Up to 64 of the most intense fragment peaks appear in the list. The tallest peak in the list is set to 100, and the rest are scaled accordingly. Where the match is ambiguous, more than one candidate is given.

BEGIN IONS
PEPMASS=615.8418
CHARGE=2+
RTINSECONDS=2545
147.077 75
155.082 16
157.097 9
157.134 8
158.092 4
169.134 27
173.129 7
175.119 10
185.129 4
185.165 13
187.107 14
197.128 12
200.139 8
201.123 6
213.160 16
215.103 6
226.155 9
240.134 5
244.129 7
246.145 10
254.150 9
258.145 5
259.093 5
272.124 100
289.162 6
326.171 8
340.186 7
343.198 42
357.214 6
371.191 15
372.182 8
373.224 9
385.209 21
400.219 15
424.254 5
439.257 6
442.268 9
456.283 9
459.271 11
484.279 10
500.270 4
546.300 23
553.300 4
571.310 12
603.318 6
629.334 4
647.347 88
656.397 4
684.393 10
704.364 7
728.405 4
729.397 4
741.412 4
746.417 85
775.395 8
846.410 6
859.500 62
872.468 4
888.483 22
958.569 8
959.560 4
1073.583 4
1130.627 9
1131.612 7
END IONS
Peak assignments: y1 +Q 147.077, y2 +V 246.145, y3 +P 343.198, y4 +G 400.219, b2 +IA 185.129, b4 +KE 442.268, b5 +E 571.310, b6 +I 684.393, b8 +FG 888.483, y3-NH3 326.171, b4-H2O 424.254, b5-H2O 553.300, a2 157.134, a6 656.397, internal GPV 254.150, internal KEEI 500.270
Best hit: IAKEEIFGPVQ
ID confidence: confident, 99%
Formula: C57H91N13O17
Theoretical neutral mass: 1229.6656 Da
Matched intensity: 25%
Bonds covered: 8 of 10
Precursor neutral mass: 1229.669 Da
Cleavage: one end was not made by the enzyme

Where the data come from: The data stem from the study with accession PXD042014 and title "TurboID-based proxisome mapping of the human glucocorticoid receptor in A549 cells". Organism: Homo sapiens. Sample conditions: strain: A549; material: cells; extract: streptavidin pull-down of biotinylated proteins. Peptides were produced with trypsin as the protease. Tandem mass spectra were obtained on Q Exactive HF by means of HCD fragmentation.